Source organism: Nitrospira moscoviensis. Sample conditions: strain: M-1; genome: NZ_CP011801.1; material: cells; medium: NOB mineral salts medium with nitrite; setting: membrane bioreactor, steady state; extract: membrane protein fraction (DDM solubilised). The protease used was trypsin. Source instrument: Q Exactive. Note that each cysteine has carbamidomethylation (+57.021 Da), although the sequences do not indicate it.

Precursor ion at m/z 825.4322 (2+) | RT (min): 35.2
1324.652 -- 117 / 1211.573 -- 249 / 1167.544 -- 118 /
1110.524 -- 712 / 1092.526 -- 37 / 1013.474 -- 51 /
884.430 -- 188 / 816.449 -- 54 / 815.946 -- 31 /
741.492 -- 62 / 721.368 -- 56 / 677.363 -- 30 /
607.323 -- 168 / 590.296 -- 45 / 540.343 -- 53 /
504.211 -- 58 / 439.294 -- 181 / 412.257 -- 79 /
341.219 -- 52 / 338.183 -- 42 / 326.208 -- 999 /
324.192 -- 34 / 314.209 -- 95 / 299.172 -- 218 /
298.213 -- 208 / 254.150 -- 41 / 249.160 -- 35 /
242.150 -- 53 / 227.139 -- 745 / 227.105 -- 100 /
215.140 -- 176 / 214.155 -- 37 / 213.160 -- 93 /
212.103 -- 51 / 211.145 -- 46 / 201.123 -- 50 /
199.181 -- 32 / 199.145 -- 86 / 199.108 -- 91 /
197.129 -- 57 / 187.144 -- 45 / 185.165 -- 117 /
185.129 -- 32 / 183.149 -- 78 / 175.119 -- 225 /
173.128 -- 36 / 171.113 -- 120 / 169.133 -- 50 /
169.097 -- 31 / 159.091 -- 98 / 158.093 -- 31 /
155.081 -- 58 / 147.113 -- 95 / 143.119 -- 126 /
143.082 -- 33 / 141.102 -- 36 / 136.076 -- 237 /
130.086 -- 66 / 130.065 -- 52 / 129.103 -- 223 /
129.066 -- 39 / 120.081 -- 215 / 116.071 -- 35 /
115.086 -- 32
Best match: (fo)-VVVITPEYNPTAYR (fairly high)
Molecular formula: C76H116N18O23 | Explained intensity: 70% | Bond coverage: 10 of 13 | Neutral mass: 1648.850 Da | Order taken from the database: V1-V2, P10-A12
Explained peaks: 175.119 (y1) | 338.183 (y2) | 607.323 (y5) | 721.368 (y6) | 884.430 (y7) | 1013.474 (y8) | 1110.524 (y9) | 1211.573 (y10) | 1324.652 (y11) | 227.139 (b2) | 326.208 (b3) | 439.294 (b4) | 540.343 (b5) | 158.093 (y1-NH3) | 590.296 (y5-NH3) | 1092.526 (y9-H2O) | 199.145 (a2) | 298.213 (a3) | 171.113 (internal TP-CO) | 185.165 (internal VI-CO) | 187.144 (internal IT-CO) | 197.129 (internal IT-H2O) | 199.108 (internal TP) | 212.103 (internal NP) | 213.160 (internal VI) | 215.140 (internal IT) | 227.105 (internal PE) | 314.209 (internal VIT) | 504.211 (internal PEYN) | 136.076 (Y immonium)